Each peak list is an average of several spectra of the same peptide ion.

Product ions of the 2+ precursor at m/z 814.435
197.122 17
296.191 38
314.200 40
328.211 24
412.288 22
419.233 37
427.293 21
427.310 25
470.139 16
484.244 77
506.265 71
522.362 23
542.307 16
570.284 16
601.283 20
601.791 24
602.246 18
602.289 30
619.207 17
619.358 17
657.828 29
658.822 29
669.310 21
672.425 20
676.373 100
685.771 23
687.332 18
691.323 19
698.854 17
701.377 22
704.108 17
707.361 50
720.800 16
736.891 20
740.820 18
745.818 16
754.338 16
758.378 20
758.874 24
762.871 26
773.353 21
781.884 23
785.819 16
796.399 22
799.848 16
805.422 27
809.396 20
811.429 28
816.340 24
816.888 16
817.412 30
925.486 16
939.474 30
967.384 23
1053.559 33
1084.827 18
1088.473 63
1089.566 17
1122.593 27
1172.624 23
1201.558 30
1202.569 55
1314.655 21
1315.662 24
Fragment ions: y3 +PFR 419.233; y4 +S 506.265; y5 +I 619.358; y6 +G 676.373; y9 +DC(cam)H 1088.473; y10 +L 1201.558; y10^2 601.283; y11 +L 1314.655; y11^2 657.828; y12^2 +V 707.361; b3 +ITV 314.200; b4 +L 427.293; b10 1122.593; y7-NH3 796.399; y12-NH3^2 698.854; b2-H2O 197.122; b3-H2O 296.191; b5-H2O 522.362; prec-H2O^2 805.422; internal DC(cam)HG 470.139; y10^2 iso1 601.791; y10^2 iso2 602.289; y11 iso1 1315.662
Putative peptide: ITVLLDC(cam)HGISPFR (99%)
Modifications: carbamidomethylation on C7 | Elemental formula: C73H118N20O20S | Calculated mass: 1626.8552 Da | Backbone bonds with an ion: 8 of 13 | Order taken from the database: I1-T2, D6-H8, P12-R14

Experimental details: Sample source (organism): Zea mays. Fragmentation used: CID.